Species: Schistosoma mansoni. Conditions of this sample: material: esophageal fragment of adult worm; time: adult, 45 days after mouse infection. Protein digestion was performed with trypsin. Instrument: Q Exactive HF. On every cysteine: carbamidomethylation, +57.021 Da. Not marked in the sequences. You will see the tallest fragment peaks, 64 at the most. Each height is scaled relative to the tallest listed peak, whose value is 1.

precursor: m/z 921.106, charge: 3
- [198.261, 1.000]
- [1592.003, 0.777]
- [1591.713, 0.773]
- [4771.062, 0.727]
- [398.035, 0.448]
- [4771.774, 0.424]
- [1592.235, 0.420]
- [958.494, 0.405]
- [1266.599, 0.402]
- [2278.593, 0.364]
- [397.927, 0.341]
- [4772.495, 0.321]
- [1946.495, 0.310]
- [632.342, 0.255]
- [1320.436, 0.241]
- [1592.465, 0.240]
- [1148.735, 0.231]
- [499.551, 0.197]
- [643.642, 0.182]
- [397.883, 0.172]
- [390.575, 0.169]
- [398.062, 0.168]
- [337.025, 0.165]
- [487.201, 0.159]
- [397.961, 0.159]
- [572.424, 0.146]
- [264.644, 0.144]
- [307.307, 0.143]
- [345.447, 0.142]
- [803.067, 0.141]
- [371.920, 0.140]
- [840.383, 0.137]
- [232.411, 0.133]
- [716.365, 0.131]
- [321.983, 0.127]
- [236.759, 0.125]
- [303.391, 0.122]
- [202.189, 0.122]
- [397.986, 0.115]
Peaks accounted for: y5 at 632.342; y11 at 1266.599; b7 at 716.365; b9 +LE at 958.494
ID: SPPTGYILEYCTLPSTGYEPTTWK
Estimated probability: 60%